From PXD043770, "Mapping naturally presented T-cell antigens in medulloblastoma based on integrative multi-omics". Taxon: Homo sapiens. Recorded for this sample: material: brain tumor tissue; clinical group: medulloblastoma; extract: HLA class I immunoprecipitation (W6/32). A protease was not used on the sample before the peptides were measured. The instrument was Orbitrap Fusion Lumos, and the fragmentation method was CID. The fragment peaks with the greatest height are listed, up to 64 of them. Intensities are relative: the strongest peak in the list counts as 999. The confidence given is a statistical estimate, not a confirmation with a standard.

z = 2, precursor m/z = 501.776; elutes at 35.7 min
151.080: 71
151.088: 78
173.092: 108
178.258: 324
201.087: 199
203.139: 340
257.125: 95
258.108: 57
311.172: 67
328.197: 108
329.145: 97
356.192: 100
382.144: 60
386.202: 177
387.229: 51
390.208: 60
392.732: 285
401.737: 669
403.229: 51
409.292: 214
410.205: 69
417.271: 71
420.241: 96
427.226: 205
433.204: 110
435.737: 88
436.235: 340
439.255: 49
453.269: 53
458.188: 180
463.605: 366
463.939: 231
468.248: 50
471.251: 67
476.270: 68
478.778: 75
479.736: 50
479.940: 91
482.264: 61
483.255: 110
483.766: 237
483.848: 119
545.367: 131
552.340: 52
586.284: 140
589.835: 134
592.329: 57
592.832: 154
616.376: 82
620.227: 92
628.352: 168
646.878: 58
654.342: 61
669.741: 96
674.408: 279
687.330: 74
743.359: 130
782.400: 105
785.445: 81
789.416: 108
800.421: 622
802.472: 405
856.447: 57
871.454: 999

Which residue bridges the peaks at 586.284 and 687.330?
The residue mass of threonine (T) is 101.048, which matches the gap of 101.046.

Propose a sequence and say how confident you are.
AEQEKTLAL - 99%

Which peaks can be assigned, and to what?
y2 at 203.139, y4 at 417.271, y5 at 545.367, y6 at 674.408, y7 at 802.472, y7 2+ at 401.737, b2 at 201.087, b3 at 329.145, b4 at 458.188, b5 at 586.284, b6 at 687.330, b7 at 800.421, b8 at 871.454, y7-NH3 at 785.445, y7-H2O 2+ at 392.732, b7-H2O at 782.400, b8-H2O 2+ at 427.226, a2 at 173.092, internal-EQ at 258.108, internal-QEK at 386.202

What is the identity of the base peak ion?
That's b8 at m/z 871.454, in other words the first 8 residues (AEQEKTLA), charge 1+.